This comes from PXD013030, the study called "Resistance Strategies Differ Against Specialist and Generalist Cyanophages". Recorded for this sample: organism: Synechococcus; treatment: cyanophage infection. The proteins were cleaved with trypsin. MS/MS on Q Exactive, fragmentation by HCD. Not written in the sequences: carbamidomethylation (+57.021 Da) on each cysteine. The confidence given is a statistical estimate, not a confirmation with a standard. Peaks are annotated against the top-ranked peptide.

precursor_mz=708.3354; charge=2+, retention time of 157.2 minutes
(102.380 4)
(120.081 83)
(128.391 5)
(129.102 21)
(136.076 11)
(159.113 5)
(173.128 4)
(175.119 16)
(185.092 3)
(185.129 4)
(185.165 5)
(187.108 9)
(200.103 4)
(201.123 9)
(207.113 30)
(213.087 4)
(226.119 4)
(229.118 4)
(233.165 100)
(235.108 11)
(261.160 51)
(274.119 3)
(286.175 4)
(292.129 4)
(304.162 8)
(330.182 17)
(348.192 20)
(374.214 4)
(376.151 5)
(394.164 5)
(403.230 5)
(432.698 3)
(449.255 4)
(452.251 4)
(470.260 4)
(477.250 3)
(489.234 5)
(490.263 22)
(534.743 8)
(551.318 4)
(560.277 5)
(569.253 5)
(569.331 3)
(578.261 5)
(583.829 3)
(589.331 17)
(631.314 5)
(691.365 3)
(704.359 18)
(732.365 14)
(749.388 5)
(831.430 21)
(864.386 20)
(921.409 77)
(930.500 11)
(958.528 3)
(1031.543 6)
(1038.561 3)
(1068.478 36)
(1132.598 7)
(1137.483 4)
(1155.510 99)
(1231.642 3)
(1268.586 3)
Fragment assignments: immonium F 120.081 | int VS-CO 159.113 | int LS-CO 173.128 | y1 175.119 | int VS 187.108 | int LS 201.123 | int SF-CO 207.113 | int VE 229.118 | a2 233.165 | int SF 235.108 | b2 261.160 | int SFG-H2O 274.119 | int VSV 286.175 | int SFG 292.129 | y2 304.162 | b3-H2O 330.182 | b3 348.192 | y3 403.230 | y7 2+ 432.698 | b4-H2O 477.250 | y4 490.263 | y9 2+ 534.743 | y10-H2O 2+ 569.253 | y10 2+ 578.261 | y5 589.331 | y6 704.359 | y7 864.386 | y8 921.409 | y9 1068.478 | y10 1155.510 | y11 1268.586
Assignment: FLSFGCDVSVER (prob. 0.99)
Mods: only the fixed ones; Mass error: +0.8 ppm; Intensity explained: 78%; Stretches of unproven order: none